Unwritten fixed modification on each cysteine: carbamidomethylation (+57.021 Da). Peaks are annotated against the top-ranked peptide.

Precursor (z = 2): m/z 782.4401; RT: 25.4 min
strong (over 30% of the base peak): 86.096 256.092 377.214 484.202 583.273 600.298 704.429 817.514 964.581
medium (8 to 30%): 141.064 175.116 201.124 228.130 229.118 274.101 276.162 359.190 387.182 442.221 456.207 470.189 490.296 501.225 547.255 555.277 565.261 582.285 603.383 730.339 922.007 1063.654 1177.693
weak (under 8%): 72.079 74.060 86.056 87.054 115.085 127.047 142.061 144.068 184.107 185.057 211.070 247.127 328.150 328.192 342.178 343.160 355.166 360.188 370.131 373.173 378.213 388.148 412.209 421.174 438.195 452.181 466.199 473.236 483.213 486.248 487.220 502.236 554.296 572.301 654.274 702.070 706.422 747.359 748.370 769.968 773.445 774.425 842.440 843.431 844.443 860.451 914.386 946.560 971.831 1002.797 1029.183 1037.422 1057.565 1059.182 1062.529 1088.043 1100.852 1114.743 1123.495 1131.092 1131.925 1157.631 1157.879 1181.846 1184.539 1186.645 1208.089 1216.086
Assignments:
immonium V 72.079
immonium T 74.060
immonium L/I 86.096
immonium N 87.054
b2-H2O 141.064
y1 175.116
internal DL-CO 201.124
internal DL 229.118
b3-H2O 256.092
b3 274.101
y2 276.162
internal DLN 343.160
a4 359.190
y3-NH3 360.188
y3 377.214
b4 387.182
a5 473.236
b5-H2O 483.213
b5-NH3 484.202
y4 490.296
b5 501.225
a6 572.301
b6-H2O 582.285
b6-NH3 583.273
b6 600.298
y5 603.383
y6 704.429
b7-NH3 730.339
b7 747.359
precursor-H2O^2+ 773.445
y7 817.514
b8-H2O 842.440
b8-NH3 843.431
b8 860.451
y8-H2O 946.560
y8 964.581
b10-NH3 1057.565
y9 1063.654
y10 1177.693
What it could be: {"GTDLNVFITILTTR": 0.99}
Formula: C70H118N18O22 | Precursor mass error: -0.7 ppm | Bonds covered: 11 of 13 | Observed mass: 1562.866 Da | Order not fixed by the main ion series: G1-D3

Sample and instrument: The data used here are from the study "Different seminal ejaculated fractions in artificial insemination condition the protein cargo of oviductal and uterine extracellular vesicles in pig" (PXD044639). The sample was taken from Sus scrofa domesticus. The sample: strain: Large White x Landrace crossbred sows; time: day 6 after onset of estrus or insemination; method: Agilent 6550 Q-TOF, reversed-phase C18, positive ESI, auto MS/MS. Protease for the digest: trypsin. Tandem mass spectra were obtained by CID.